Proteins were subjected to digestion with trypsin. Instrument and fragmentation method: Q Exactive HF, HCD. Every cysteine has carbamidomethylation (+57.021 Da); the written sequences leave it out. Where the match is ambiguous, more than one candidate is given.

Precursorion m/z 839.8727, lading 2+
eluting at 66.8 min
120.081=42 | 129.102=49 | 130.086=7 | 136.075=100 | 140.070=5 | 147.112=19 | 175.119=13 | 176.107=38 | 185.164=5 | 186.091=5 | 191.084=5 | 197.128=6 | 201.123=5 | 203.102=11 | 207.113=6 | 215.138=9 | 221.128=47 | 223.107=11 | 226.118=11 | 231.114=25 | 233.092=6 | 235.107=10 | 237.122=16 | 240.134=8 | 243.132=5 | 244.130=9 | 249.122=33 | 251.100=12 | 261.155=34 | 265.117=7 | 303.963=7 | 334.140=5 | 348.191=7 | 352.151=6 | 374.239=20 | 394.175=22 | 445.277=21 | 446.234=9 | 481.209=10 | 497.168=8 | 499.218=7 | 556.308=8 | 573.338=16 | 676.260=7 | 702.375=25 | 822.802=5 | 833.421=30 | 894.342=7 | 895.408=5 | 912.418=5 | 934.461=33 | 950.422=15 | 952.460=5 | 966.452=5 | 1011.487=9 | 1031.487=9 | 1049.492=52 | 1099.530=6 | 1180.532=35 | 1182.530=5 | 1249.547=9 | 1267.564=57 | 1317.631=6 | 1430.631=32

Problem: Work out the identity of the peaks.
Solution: 147.112 is y1 +K; 261.155 is y2 +N; 374.239 is y3 +L; 445.277 is y4 +A; 573.338 is y5 +Q; 702.375 is y6 +E; 833.421 is y7 +M; 934.461 is y8 +T; 1049.492 is y9 +D; 1180.532 is y10 +M; 1267.564 is y11 +S; 1430.631 is y12 +Y; 249.122 is b2 +FT; 499.218 is b4 +YS; 129.102 is y1-H2O; 130.086 is y1-NH3; 244.130 is y2-NH3; 556.308 is y5-NH3; 1031.487 is y9-H2O; 1249.547 is y11-H2O; 231.114 is b2-H2O; 394.175 is b3-H2O; 481.209 is b4-H2O; 221.128 is a2; 223.107 is int. YS-CO; 233.092 is int. YS-H2O; 237.122 is int. TY-CO; 251.100 is int. YS; 265.117 is int. TY; 334.140 is int. TYS-H2O; 352.151 is int. TYS; 497.168 is int. YSMD; 120.081 is imm(F); 136.075 is imm(Y)

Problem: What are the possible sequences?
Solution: FTYSMDTMEQALNK 99%

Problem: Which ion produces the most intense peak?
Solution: m/z 136.075 is identified as imm(Y), representing the immonium ion of tyrosine.